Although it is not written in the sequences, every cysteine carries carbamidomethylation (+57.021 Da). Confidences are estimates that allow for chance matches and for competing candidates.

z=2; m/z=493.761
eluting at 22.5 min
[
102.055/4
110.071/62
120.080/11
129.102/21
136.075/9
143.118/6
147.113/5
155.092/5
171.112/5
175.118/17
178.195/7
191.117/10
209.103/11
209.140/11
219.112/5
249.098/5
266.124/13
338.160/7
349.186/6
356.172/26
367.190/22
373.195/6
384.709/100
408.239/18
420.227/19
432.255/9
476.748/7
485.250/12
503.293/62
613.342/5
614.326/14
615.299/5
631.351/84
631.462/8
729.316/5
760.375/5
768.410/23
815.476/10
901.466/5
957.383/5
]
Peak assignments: y1 +R at 175.12 | y6 at 631.35 | y7 +H at 768.41 | y7++ at 384.71 | b2 +AF at 219.11 | b3 +H at 356.17 | y6-H2O at 613.34 | y6-NH3 at 614.33 | b3-H2O at 338.16 | a2 at 191.12 | p-NH3++ at 485.25 | internal AV-CO at 143.12 | internal AV at 171.11 | imm(H) at 110.07 | imm(F) at 120.08
Best match: AFHSAVAQR 90%
Modified residues: none
Elemental formula: C43H67N15O12
Calculated monoisotopic mass: 985.5094 Da
Bond coverage: 3 of 8
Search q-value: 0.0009
Protein match: Exocyst complex component 3-like protein 4 (EXOC3L4, Q17RC7)
Protein's organism: Homo sapiens
Measured neutral mass: 985.507 Da
Order taken from the database: A1-F2, S4-Q8

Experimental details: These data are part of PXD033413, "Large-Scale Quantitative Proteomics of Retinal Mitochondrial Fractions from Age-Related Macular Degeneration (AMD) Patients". Sample species: Homo sapiens. The protease here was trypsin. Which instrument? Orbitrap Fusion Lumos.